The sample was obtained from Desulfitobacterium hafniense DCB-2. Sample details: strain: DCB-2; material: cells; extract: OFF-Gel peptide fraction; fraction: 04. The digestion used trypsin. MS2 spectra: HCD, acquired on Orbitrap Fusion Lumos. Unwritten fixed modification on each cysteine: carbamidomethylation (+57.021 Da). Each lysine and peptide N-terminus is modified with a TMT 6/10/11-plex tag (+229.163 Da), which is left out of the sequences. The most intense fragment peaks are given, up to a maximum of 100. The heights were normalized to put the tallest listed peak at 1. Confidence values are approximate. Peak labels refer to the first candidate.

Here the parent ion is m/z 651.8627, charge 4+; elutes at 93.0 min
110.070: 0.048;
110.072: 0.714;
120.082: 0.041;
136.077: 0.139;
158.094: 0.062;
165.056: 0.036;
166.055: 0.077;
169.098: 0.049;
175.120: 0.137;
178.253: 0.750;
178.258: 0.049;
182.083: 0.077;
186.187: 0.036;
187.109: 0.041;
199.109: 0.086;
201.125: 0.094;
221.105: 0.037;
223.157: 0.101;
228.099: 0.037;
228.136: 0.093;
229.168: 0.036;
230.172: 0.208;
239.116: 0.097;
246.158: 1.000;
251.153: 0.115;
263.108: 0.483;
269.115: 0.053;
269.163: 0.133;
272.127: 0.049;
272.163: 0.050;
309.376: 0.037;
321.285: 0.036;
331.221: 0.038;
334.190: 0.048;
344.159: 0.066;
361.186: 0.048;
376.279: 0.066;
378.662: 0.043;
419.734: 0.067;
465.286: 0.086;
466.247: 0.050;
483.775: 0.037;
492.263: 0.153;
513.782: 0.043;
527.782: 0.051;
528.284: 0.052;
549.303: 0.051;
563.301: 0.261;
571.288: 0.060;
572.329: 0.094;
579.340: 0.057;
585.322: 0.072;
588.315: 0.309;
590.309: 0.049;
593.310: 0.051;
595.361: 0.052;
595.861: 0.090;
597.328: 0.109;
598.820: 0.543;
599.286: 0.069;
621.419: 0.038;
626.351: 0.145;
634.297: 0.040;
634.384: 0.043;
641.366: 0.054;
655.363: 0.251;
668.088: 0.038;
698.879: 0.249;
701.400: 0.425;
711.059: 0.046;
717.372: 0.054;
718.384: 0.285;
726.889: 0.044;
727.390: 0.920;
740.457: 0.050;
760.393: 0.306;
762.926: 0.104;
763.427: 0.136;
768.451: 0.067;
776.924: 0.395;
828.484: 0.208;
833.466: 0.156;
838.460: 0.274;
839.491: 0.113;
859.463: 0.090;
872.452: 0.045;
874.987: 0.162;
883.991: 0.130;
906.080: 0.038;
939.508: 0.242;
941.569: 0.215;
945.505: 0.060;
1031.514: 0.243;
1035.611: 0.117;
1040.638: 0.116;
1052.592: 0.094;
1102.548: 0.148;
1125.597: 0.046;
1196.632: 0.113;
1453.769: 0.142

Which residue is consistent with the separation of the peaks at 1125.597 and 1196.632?
Spacing 71.035 -> alanine (A), residue mass 71.037.

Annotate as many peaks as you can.
y1 175.12
y2 246.16
y3 361.19
y5 588.32
y6 701.40
y7 838.46
y7²⁺ 419.73
y8 939.51
y9 1052.59
b6²⁺ 492.26
b7²⁺ 527.78
b8 1125.60
b8²⁺ 563.30
b9 1196.63
b9²⁺ 598.82
b10²⁺ 655.36
b11²⁺ 698.88
b12 1453.77
b12²⁺ 727.39
b13²⁺ 776.92
b14²⁺ 833.47
b15²⁺ 883.99
b18³⁺ 711.06
y1-NH3 158.09
y3-NH3 344.16
y5-NH3 571.29
b3-NH3 626.35
b9-NH3²⁺ 590.31
b12-H2O²⁺ 718.38
b15-H2O²⁺ 874.99
internal IS 201.13
internal TH-H2O 221.11
internal HI-CO 223.16
internal IN 228.14
internal TH 239.12
internal HI 251.15
internal AIS 272.16
internal LTHI 465.29
internal THIN 466.25
immonium H 110.07
tag ion 230.17
b7²⁺ isotope 528.28

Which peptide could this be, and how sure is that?
#1 QERPQDAAAISGVLTHINLDAR - almost certain, 99%